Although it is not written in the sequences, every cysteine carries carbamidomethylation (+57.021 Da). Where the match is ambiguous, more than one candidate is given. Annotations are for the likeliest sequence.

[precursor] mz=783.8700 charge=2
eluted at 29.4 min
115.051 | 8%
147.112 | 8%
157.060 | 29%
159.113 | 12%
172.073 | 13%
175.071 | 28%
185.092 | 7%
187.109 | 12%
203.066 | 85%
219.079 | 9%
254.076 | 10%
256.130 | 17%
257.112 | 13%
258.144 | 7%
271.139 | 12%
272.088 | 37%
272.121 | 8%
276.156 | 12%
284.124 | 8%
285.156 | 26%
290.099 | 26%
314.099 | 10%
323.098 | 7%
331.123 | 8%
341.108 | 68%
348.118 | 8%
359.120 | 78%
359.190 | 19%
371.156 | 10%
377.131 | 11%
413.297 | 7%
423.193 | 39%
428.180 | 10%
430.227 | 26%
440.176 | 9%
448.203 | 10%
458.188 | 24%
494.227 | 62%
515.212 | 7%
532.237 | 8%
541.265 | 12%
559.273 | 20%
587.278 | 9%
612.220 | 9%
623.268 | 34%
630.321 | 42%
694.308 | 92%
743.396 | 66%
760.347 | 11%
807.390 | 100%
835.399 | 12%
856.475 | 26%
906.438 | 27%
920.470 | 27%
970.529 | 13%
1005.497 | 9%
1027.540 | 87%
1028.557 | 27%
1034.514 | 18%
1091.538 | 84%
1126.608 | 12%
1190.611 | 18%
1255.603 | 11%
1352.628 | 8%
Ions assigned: {"147.112": "y1", "276.156": "y2", "423.193": "y3", "494.227": "y4", "623.268": "y5", "694.308": "y6", "807.390": "y7", "920.470": "y8", "1034.514": "y9", "1091.538": "y10", "1190.611": "y11", "203.066": "b2", "290.099": "b3", "377.131": "b4", "760.347": "b8", "258.144": "y2-H2O", "359.190": "y3-CH4SO", "430.227": "y4-CH4SO", "559.273": "y5-CH4SO", "743.396": "y7-CH4SO", "856.475": "y8-CH4SO", "1027.540": "y10-CH4SO", "1126.608": "y11-CH4SO", "630.321": "y12-H2O^2", "272.088": "b3-H2O", "359.120": "b4-H2O", "458.188": "b5-H2O", "515.212": "b6-H2O", "175.071": "a2", "159.113": "SV-CO internal", "172.073": "GN internal", "187.109": "SV internal", "219.079": "AM(+15.99) internal", "271.139": "VGN internal", "272.121": "AEA internal", "285.156": "GNI internal"}
Putative peptide: SDSSVGNIIAEAM(+15.99)EK
Confidence in the match: 99%
Modified residues: oxidation on M13 | Elemental formula: C63H107N17O27S | Theoretical neutral mass: 1565.7243 Da | Intensity explained: 76% | Backbone bonds with an ion: 13 of 14 | Observed mass: 1565.725 Da

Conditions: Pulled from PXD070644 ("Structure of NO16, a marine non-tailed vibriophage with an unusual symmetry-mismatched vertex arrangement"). Organisms in this study: Vibrio anguillarum and Elsinorevirus NO16. Recorded for this sample: material: SDS-PAGE gel band (60 kDa) of purified phage preparation; extract: in-gel trypsin digestion. Enzyme used for proteolysis: trypsin. These are HCD spectra acquired on Orbitrap Exploris 240.